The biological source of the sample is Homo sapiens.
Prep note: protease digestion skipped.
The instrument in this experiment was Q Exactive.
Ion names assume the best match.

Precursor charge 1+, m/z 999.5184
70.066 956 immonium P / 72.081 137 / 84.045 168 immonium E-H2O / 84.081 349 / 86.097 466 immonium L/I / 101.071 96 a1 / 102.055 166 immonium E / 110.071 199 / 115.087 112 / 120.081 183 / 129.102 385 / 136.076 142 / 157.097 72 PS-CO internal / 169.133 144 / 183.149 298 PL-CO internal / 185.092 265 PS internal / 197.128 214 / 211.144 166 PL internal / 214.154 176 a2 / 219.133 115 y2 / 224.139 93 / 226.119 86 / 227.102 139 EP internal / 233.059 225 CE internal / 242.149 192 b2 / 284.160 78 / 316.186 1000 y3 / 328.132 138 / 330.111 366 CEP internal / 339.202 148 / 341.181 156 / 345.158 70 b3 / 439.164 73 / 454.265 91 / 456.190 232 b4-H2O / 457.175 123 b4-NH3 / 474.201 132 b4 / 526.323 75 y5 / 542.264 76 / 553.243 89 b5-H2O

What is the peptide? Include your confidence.
QLCEPLPSL, 99%

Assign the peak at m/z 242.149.
The peak at m/z 242.149 is b2: the first 2 residues (QL), charge 1+.

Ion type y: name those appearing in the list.
y2, y3 and y5.

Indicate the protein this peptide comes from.
Nicotinate phosphoribosyltransferase (NAPRT, Q6XQN6), residues 482 to 490.